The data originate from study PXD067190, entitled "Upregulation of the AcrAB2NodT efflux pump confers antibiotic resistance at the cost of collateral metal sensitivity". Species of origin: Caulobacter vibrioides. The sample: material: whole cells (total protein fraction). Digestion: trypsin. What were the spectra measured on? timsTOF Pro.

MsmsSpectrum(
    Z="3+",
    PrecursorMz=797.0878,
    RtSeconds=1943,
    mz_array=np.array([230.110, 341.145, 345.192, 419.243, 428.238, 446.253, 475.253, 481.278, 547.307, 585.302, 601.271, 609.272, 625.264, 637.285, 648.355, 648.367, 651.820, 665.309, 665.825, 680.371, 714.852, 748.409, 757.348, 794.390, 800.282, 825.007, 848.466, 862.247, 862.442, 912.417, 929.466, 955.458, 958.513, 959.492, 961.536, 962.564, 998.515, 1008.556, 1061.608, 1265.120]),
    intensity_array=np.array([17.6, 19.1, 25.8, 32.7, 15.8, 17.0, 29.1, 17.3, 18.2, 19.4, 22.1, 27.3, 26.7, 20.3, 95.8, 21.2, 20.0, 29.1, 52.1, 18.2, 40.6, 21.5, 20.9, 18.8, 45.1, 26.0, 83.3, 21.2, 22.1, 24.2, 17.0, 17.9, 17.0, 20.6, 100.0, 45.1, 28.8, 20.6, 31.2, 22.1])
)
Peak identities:
419.243  y3+ +MLR
547.307  y4+ +Q
648.355  y5+ +T
848.466  y7+ +TV
961.536  y8+ +L
481.278  y8++
958.513  y18++
757.348  b8+
Best hit: LTGAMPEGATATDLVLTVTQMLR (highly likely, 90%)
Mods: none | Elemental formula: C102H177N27O34S2 | Monoisotopic mass: 2388.2393 Da | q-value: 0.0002